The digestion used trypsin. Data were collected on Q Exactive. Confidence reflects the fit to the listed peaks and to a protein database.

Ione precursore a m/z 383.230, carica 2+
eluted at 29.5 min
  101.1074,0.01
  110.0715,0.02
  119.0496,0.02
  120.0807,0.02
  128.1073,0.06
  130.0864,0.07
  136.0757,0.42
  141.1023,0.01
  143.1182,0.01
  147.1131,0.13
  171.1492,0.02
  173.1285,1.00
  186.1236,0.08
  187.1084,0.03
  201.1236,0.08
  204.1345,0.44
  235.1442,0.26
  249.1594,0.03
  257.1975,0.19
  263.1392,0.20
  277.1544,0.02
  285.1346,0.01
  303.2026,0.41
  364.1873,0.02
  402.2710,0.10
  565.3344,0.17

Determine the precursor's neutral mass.
M = (m/z − 1.00728) × 2 = 764.445 Da.

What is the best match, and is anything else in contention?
{"SLYVVGK": "99%"}

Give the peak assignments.
147.1131	y1
204.1345	y2
303.2026	y3
402.2710	y4
565.3344	y5
201.1236	b2
364.1873	b3
130.0864	y1-NH3
186.1236	y2-H2O
187.1084	y2-NH3
173.1285	a2
235.1442	int. YV-CO
249.1594	int. LY-CO
263.1392	int. YV
277.1544	int. LY
101.1074	imm. K
136.0757	imm. Y

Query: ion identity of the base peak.
m/z 173.1285, ion a2, the first 2 residues (SL), charge 1+, minus CO.

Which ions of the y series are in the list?
y1, y2, y3, y4 and y5.

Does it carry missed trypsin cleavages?
No missed cleavages.